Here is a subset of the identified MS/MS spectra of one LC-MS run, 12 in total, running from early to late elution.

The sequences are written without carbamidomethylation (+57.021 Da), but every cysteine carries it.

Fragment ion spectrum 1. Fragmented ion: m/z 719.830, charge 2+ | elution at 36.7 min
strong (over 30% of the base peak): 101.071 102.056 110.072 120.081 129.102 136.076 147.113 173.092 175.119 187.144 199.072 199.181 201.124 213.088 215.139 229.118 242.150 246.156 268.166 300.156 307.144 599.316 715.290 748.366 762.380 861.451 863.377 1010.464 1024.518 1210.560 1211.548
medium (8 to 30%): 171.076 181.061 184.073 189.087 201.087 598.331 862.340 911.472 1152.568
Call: VEAEFDGENGMIK
Estimated confidence: 99%
Mods: none
Calculated mass: 1437.6446 Da
Bond coverage: 5 of 12
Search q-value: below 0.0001
Peak identities: 102.056 [immonium E] | 120.081 [immonium F] | 129.102 [y1-H2O] | 147.113 [y1] | 201.124 [a2] | 229.118 [b2] | 300.156 [b3] | 748.366 [y7] | 1010.464 [y9]

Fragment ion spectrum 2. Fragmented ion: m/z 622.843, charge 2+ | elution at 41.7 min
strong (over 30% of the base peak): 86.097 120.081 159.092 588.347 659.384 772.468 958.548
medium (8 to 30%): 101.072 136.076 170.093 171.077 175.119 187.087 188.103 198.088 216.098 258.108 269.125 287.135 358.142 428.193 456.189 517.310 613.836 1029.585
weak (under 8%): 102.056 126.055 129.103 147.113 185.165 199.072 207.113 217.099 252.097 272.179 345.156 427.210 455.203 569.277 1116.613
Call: QSAWLAAGSVVR
Estimated confidence: 99%
Mods: none
Calculated mass: 1243.6673 Da
Bond coverage: 8 of 11
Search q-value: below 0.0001
Peak identities: 86.097 [immonium L/I] | 101.072 [a1] | 159.092 [immonium W] | 175.119 [y1] | 188.103 [a2] | 198.088 [b2-H2O] | 199.072 [b2-NH3] | 216.098 [b2] | 269.125 [b3-H2O] | 287.135 [b3] | 345.156 [SAW internal] | 455.203 [b4-H2O] | 456.189 [b4-NH3] | 517.310 [y5] | 569.277 [b5-NH3] | 588.347 [y6] | 613.836 [parent-H2O++] | 659.384 [y7] | 772.468 [y8] | 958.548 [y9] | 1029.585 [y10] | 1116.613 [y11]

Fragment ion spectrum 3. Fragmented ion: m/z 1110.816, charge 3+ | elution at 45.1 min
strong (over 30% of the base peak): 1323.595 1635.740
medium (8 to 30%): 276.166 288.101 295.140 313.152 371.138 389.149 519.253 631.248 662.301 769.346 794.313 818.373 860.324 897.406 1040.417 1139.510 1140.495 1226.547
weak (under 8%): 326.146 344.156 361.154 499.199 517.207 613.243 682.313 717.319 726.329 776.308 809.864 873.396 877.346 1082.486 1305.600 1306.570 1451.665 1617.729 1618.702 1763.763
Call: [Acetyl]-MNTQNYTYSTTGYQPSQPSGGQQSYNETR
Estimated confidence: 99%
Mods: acetylation on the N-terminus
Calculated mass: 3329.4167 Da
Bond coverage: 16 of 28
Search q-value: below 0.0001
Peak identities: 276.166 [y2] | 288.101 [b2] | 295.140 [QPS-H2O internal] | 313.152 [QPS internal] | 326.146 [NTQ-H2O internal] | 344.156 [NTQ internal] | 361.154 [a3] | 371.138 [b3-H2O] | 389.149 [b3] | 499.199 [b4-H2O] | 517.207 [b4] | 519.253 [y4] | 613.243 [b5-H2O] | 631.248 [b5] | 662.301 [y12++] | 682.313 [y5] | 717.319 [y13-H2O++] | 726.329 [y13++] | 769.346 [y6] | 776.308 [b6-H2O] | 794.313 [b6] | 809.864 [y15-NH3++] | 818.373 [y15++] | 873.396 [y16-H2O++] | 877.346 [b7-H2O] | 897.406 [y7] | 1040.417 [b8-H2O] | 1082.486 [y9] | 1139.510 [y10] | 1226.547 [y11] | 1306.570 [y12-NH3] | 1323.595 [y12] | 1451.665 [y13] | 1617.729 [y15-H2O] | 1618.702 [y15-NH3] | 1635.740 [y15]

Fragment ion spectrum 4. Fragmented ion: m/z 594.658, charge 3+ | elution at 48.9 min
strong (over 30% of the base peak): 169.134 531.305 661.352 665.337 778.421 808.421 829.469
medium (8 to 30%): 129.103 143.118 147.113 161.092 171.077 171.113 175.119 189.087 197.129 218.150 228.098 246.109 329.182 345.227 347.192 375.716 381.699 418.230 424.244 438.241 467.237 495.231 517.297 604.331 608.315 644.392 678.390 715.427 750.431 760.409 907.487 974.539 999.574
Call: AGQTHLGLPVFGSVAEAK
Estimated confidence: 99%
Mods: none
Calculated mass: 1780.9472 Da
Bond coverage: 13 of 17
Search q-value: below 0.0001
Peak identities: 129.103 [y1-H2O] | 143.118 [LG-CO internal] | 147.113 [y1] | 169.134 [PV-CO internal] | 171.113 [LG internal] | 197.129 [PV internal] | 218.150 [y2] | 329.182 [y3-H2O] | 347.192 [y3] | 418.230 [y4] | 438.241 [b9++] | 467.237 [a5] | 495.231 [b5] | 517.297 [y5] | 604.331 [y6] | 608.315 [b6] | 661.352 [y7] | 665.337 [b7] | 750.431 [a8] | 760.409 [b8-H2O] | 778.421 [b8] | 808.421 [y8] | 907.487 [y9] | 974.539 [b10]

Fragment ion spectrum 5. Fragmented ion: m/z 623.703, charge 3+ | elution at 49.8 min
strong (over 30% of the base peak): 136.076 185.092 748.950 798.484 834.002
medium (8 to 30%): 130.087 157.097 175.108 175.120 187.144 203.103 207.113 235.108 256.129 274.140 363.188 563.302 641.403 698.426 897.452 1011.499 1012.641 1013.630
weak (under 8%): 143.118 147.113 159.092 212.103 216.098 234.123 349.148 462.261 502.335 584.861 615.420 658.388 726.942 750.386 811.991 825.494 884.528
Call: TTAVTNLRPNSVLLTIR
Estimated confidence: 99%
Mods: none
Calculated mass: 1868.0843 Da
Bond coverage: 10 of 16
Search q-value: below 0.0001
Peak identities: 175.108 [a2] | 175.120 [y1] | 185.092 [b2-H2O] | 203.103 [b2] | 212.103 [PN internal] | 216.098 [TN internal] | 256.129 [b3-H2O] | 274.140 [b3] | 502.335 [y4] | 584.861 [y10++] | 615.420 [y5] | 641.403 [y11++] | 698.426 [y12++] | 748.950 [y13++] | 798.484 [y14++] | 825.494 [y15-NH3++] | 834.002 [y15++] | 884.528 [y16++]

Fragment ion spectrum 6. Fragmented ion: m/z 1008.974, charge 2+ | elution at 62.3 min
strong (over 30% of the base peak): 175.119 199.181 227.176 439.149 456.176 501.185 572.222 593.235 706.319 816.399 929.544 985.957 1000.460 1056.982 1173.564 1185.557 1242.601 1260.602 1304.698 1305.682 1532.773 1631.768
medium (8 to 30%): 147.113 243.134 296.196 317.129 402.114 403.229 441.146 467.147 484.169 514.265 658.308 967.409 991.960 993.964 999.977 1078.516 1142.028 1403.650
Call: WPMTQLSPQEIIDCNGK
Estimated confidence: 90%
Mods: only the fixed ones
Calculated mass: 2015.9445 Da
Bond coverage: 5 of 16
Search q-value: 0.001
Peak identities: 147.113 [y1] | 593.235 [y5] | 706.319 [y6] | 999.977 [parent-H2O++] | 1000.460 [parent-NH3++] | 1173.564 [y10] | 1260.602 [y11]

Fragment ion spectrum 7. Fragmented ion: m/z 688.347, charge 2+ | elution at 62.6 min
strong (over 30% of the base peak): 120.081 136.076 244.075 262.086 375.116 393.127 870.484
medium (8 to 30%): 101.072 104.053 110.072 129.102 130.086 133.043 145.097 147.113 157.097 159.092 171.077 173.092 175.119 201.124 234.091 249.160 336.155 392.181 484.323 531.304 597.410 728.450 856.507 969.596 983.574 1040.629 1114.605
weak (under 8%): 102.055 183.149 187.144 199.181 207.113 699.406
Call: CTMIPIEWVAR
Estimated confidence: 99%
Mods: only the fixed ones
Calculated mass: 1374.6788 Da
Bond coverage: 5 of 10
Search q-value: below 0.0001
Peak identities: 102.055 [immonium E] | 104.053 [immonium M] | 133.043 [a1] | 159.092 [immonium W] | 175.119 [y1] | 234.091 [a2] | 244.075 [b2-H2O] | 262.086 [b2] | 375.116 [b3-H2O] | 393.127 [b3] | 531.304 [y4] | 870.484 [y7] | 983.574 [y8] | 1114.605 [y9]

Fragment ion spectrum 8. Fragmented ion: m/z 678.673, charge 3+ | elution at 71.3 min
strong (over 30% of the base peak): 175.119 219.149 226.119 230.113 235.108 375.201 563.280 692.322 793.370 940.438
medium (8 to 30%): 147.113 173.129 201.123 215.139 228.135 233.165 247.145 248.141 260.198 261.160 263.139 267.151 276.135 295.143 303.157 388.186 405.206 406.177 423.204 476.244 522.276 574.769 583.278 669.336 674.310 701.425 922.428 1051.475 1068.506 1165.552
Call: FVQFFLSPQFTESATER
Estimated confidence: 99%
Mods: none
Calculated mass: 2032.9894 Da
Bond coverage: 13 of 16
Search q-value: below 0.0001
Peak identities: 173.129 [LS-CO internal] | 175.119 [y1] | 201.123 [LS internal] | 219.149 [a2] | 226.119 [PQ internal] | 228.135 [VQ internal] | 230.113 [y4-NH3++] | 233.165 [FL-CO internal] | 247.145 [b2] | 248.141 [QF-CO internal] | 261.160 [FL internal] | 267.151 [FF-CO internal] | 276.135 [QF internal] | 295.143 [FF internal] | 375.201 [b3] | 388.186 [y3-NH3] | 405.206 [y3] | 423.204 [QFF internal] | 476.244 [y4] | 522.276 [b4] | 563.280 [y5] | 574.769 [y10-NH3++] | 583.278 [y10++] | 669.336 [b5] | 674.310 [y6-H2O] | 692.322 [y6] | 793.370 [y7] | 922.428 [y8-H2O] | 940.438 [y8] | 1051.475 [y9-NH3] | 1068.506 [y9] | 1165.552 [y10]

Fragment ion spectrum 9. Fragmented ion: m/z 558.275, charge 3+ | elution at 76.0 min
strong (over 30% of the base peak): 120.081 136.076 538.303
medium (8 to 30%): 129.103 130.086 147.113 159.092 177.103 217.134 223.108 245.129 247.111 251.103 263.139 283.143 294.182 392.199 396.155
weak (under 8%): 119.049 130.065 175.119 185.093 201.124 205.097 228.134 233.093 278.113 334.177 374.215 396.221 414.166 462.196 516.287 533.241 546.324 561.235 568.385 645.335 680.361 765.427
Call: YSYFPSYNIPFFK
Estimated confidence: 99%
Mods: none
Calculated mass: 1671.7973 Da
Bond coverage: 7 of 12
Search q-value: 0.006
Peak identities: 120.081 [immonium F] | 129.103 [y1-H2O] | 130.086 [y1-NH3] | 136.076 [immonium Y] | 147.113 [y1] | 185.093 [PS internal] | 217.134 [FP-CO internal] | 223.108 [a2] | 228.134 [NI internal] | 233.093 [b2-H2O] | 245.129 [FP internal] | 251.103 [b2] | 278.113 [YN internal] | 294.182 [y2] | 392.199 [PFF internal] | 396.155 [b3-H2O] | 414.166 [b3] | 462.196 [PSYN internal] | 533.241 [a4] | 538.303 [y4] | 561.235 [b4] | 765.427 [y6]

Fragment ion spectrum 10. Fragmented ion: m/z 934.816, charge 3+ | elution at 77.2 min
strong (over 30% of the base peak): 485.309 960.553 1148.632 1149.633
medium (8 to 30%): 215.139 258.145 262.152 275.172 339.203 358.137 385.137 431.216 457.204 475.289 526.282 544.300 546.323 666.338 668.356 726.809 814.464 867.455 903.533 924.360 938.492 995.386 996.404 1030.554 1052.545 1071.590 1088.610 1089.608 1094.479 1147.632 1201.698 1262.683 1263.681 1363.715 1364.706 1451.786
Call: TITDIIQNLGIEESGSTSEDTIPLQK
Estimated confidence: 90%
Mods: none
Calculated mass: 2801.4182 Da
Bond coverage: 7 of 25
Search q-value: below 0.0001
Peak identities: 215.139 [b2] | 258.145 [y2-NH3] | 275.172 [y2] | 339.203 [PLQ internal] | 431.216 [b4] | 485.309 [y4] | 526.282 [b5-H2O] | 544.300 [b5] | 814.464 [y7] | 1030.554 [y9]

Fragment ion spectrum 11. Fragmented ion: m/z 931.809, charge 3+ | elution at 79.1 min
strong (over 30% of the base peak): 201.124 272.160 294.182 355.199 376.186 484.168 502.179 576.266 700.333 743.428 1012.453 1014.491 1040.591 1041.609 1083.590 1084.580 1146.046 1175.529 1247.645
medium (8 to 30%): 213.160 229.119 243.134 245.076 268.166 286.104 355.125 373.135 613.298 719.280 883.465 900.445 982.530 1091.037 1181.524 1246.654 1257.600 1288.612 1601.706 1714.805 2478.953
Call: SLATLQAGSLHLTEDEINSISGFDFK
Estimated confidence: 90%
Mods: none
Calculated mass: 2792.3869 Da
Bond coverage: 8 of 25
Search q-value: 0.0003
Peak identities: 201.124 [b2] | 272.160 [b3] | 294.182 [y2] | 355.199 [b4-H2O] | 613.298 [y5] | 700.333 [y6] | 900.445 [y8] | 1014.491 [y9] | 1146.046 [y21-NH3++] | 1714.805 [y15]
Further peaks fit a co-eluting peptide: DIFAEIYPEYEAEFK [z=2] - 229.119 [b2] | 376.186 [b3] | 576.266 [b5] | 1175.529 [y9] | 1288.612 [y10]

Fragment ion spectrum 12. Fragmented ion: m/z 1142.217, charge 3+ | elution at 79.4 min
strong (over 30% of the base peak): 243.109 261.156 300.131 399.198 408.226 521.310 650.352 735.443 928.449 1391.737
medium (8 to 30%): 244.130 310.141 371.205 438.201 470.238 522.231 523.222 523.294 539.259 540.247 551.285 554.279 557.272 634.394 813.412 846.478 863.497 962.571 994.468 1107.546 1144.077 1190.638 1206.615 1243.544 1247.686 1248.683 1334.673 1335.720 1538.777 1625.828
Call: NQGVASPPDQLVYDAEDSFGSGNNVQTILFNK
Estimated confidence: 99%
Mods: none
Calculated mass: 3423.6219 Da
Bond coverage: 20 of 31
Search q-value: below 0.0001
Peak identities: 243.109 [b2] | 244.130 [y2-NH3] | 261.156 [y2] | 300.131 [b3] | 310.141 [PPD internal] | 371.205 [a4] | 399.198 [b4] | 408.226 [y3] | 438.201 [PPDQ internal] | 470.238 [b5] | 521.310 [y4] | 539.259 [b6-H2O] | 540.247 [b6-NH3] | 551.285 [PPDQL internal] | 557.272 [b6] | 634.394 [y5] | 650.352 [PPDQLV internal] | 735.443 [y6] | 813.412 [y15++] | 846.478 [y7-NH3] | 863.497 [y7] | 962.571 [y8] | 994.468 [b10] | 1107.546 [b11] | 1190.638 [y10] | 1206.615 [b12] | 1247.686 [y11] | 1248.683 [y11 M+1] | 1391.737 [y13] | 1538.777 [y14] | 1625.828 [y15]

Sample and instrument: The peptides come from proteins digested with trypsin. The fragments were produced by HCD.